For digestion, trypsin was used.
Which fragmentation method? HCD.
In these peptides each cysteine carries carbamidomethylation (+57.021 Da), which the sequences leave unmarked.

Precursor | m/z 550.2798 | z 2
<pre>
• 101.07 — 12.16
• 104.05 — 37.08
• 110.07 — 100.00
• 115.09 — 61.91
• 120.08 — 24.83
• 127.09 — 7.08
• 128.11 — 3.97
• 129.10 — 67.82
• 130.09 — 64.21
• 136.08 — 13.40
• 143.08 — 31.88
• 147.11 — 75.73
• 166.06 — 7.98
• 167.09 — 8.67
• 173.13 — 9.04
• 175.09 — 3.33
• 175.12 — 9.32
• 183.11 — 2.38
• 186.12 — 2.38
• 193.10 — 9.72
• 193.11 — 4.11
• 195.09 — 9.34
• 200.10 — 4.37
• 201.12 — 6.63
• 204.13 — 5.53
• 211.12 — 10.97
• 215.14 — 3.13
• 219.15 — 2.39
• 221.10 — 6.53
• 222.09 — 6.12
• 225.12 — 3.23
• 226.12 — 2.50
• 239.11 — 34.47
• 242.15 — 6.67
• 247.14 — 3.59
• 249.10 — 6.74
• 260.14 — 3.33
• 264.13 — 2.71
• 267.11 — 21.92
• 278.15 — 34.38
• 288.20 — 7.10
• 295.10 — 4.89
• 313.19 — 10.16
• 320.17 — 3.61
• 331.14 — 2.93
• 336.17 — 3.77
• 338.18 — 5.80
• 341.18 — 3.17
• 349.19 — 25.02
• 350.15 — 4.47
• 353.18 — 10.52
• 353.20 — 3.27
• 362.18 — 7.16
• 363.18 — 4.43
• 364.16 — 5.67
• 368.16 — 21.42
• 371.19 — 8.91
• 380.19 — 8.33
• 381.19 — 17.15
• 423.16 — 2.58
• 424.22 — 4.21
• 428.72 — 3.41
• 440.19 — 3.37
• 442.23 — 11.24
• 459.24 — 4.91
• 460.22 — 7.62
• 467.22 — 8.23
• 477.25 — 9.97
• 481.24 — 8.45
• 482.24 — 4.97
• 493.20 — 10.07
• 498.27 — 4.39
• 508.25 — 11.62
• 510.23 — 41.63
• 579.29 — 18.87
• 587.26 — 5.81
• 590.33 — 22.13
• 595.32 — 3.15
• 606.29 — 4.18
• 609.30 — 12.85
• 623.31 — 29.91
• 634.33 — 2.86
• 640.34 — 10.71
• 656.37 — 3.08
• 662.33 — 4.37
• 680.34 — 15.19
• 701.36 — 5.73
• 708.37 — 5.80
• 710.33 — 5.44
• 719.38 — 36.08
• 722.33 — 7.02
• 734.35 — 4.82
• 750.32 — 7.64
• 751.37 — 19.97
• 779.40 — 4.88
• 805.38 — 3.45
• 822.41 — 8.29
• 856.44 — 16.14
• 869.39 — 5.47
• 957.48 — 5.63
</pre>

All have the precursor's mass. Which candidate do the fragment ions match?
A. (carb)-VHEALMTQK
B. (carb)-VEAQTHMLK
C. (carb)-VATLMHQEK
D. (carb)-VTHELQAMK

D.

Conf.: 99%
Assignments: immonium Q (101.07), immonium M (104.05), immonium H (110.07), a1 (115.09), y1-H2O (129.10), y1-NH3 (130.09), b1 (143.08), y1 (147.11), int(QA) (200.10), int(TH-CO) (211.12), int(TH-H2O) (221.10), b2-H2O (226.12), int(TH) (239.11), int(LQ) (242.15), int(HE-H2O) (249.10), y2-H2O (260.14), int(HE) (267.11), y2 (278.15), int(LQA) (313.19), int(QAM) (331.14), y3 (349.19), int(THE-H2O) (350.15), int(ELQ-H2O) (353.18), int(HEL-H2O) (362.18), b3-H2O (363.18), int(THE) (368.16), int(ELQ) (371.19), int(HEL) (380.19), b3 (381.19), y7++ (428.72), int(ELQA) (442.23), y4-H2O (459.24), y4-NH3 (460.22), y4 (477.25), int(THEL) (481.24), a4 (482.24), int(HELQ) (508.25), b4 (510.23), y5 (590.33), a5 (595.32), b5 (623.31), y6-H2O (701.36), y6 (719.38), b6-NH3 (734.35), b6 (751.37), b7-NH3 (805.38), b7 (822.41), y7 (856.44), y8 (957.48)